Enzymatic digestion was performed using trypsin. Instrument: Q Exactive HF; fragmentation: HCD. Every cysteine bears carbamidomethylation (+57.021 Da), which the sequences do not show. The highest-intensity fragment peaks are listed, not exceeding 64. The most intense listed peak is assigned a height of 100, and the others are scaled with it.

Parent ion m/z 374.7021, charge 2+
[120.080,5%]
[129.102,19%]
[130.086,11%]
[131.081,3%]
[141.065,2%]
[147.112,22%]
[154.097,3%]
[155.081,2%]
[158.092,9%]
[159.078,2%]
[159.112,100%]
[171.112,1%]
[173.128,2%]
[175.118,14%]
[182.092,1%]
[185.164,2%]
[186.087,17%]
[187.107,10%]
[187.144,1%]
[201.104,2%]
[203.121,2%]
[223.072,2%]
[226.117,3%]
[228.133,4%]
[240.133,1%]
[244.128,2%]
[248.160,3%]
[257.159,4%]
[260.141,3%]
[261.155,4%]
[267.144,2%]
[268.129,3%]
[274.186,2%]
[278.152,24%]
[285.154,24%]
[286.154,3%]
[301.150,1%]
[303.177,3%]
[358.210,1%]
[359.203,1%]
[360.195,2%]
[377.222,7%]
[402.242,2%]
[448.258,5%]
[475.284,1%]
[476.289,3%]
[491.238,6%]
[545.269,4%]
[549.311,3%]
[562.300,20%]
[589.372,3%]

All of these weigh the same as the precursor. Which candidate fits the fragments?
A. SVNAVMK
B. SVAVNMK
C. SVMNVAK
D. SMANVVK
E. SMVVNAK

Candidate A: SVNAVMK.

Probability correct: 0.98
Peak assignments: 159.112 is a2; 278.152 is y2; 285.154 is internal VNA; 147.112 is y1; 562.300 is y5; 129.102 is y1-18; 186.087 is internal NA; 130.086 is y1-17; 187.107 is b2; 158.092 is internal NA-28; 377.222 is y3; 448.258 is y4; 545.269 is y5-17; 260.141 is y2-18; 360.195 is y3-17; 171.112 is internal AV; 301.150 is b3